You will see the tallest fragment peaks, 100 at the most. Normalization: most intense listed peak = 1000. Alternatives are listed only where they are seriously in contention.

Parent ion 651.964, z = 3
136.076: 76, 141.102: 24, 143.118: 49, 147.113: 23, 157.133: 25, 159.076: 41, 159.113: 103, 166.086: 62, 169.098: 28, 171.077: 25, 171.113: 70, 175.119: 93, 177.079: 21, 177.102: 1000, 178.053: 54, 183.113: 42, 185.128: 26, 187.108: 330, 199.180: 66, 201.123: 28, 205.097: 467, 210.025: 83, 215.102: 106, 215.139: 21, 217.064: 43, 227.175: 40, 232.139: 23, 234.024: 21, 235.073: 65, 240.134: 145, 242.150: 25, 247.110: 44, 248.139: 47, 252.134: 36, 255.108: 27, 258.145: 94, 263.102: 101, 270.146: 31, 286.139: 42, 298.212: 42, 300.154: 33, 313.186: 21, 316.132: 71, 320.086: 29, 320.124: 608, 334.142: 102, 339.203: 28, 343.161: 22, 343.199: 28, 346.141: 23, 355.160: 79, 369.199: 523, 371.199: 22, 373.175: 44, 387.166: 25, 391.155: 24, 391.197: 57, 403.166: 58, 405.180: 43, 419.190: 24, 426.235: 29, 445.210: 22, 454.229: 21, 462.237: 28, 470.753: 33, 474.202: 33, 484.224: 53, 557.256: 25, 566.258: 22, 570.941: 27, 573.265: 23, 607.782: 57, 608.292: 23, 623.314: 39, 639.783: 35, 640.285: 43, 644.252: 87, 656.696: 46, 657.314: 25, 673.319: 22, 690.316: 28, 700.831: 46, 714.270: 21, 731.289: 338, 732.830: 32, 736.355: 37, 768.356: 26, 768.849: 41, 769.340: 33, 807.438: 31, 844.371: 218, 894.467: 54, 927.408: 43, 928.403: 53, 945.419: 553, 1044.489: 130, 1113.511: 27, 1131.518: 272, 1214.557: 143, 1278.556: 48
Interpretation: GFDVASVM[+15.9949]SVTLSC[+57.0215]DH[+57.0215]R (75%)
Measured neutral mass: 1952.870 Da
Annotated peaks: 175.119 y1+ | 369.199 y2+ | 484.224 y3+ | 644.252 y4+ | 731.289 y5+ | 844.371 y6+ | 945.419 y7+ | 1044.489 y8+ | 1131.518 y9+ | 566.258 y9++ | 1278.556 y10+ | 639.783 y10++ | 732.830 y12++ | 768.356 y13++ | 205.097 b2+ | 320.124 b3+ | 419.190 b4+ | 927.408 y7-H2O+ | 1113.511 y9-H2O+ | 557.256 y9-H2O++ | 1214.557 y10-CH4SO+ | 607.782 y10-CH4SO++ | 700.831 y12-CH4SO++ | 736.355 y13-CH4SO++ | 177.102 a2+ | 391.197 a4+ | 143.118 VA-CO internal | 159.076 AS internal | 159.113 SV-CO internal | 169.098 SV-H2O internal | 171.113 VA internal | 183.113 VT-H2O internal | 187.108 SV internal | 201.123 VT internal | 215.102 DV internal | 215.139 TL internal | 217.064 M[+15.9949]S-H2O internal | 235.073 M[+15.9949]S internal | 240.134 VAS-H2O internal | 247.110 VM[+15.9949] internal | 258.145 VAS internal | 263.102 FD internal | 286.139 DVA internal | 316.132 SVM[+15.9949]-H2O internal | 334.142 SVM[+15.9949] internal | 405.180 ASVM[+15.9949] internal | 640.285 y10++ iso1

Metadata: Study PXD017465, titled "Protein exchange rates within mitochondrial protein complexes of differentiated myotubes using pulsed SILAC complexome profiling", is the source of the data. Source organism: Mus musculus. Conditions of this sample: strain: C2C12; material: differentiated myotubes, mitochondrial fraction; treatment: pulsed SILAC heavy arginine and lysine; time: 6 hours labelling. Proteolysis was carried out with trypsin. MS instrument: Q Exactive | fragmentation: HCD.